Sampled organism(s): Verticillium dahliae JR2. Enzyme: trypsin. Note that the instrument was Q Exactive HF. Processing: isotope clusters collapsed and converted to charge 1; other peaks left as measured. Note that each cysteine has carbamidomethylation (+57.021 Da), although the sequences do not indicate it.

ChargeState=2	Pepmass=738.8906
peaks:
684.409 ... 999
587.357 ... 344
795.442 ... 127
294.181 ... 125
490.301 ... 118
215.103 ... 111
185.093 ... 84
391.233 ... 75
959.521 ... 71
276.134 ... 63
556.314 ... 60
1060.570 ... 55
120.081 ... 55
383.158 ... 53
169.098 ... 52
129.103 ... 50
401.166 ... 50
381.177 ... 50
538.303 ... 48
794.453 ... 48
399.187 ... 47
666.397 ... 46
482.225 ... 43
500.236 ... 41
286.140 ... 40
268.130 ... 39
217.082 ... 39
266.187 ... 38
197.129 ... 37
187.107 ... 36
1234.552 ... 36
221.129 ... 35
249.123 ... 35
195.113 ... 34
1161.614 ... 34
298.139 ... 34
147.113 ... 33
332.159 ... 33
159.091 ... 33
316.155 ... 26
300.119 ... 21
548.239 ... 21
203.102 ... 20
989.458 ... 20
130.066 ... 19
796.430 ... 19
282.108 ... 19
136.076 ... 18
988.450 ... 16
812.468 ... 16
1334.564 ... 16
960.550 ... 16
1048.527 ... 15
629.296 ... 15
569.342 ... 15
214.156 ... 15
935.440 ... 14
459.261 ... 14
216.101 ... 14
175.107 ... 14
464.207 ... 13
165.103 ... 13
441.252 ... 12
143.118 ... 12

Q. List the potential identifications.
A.
* VDTTTFQPPPVFK | confident

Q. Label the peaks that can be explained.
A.
147.113: y1
294.181: y2
490.301: y4
587.357: y5
684.409: y6
812.468: y7
959.521: y8
1060.570: y9
1161.614: y10
215.103: b2
316.155: b3
129.103: y1-H2O
795.442: y7-NH3
298.139: b3-H2O
399.187: b4-H2O
500.236: b5-H2O
187.107: a2
175.107: int. TT-CO
185.093: int. TT-H2O
195.113: int. PP
197.129: int. PV
203.102: int. TT
217.082: int. DT
221.129: int. TF-CO
249.123: int. TF
276.134: int. FQ
391.233: int. PPPV
441.252: int. PPVF
538.303: int. PPPVF
120.081: imm(F)

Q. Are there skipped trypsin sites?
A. No, none.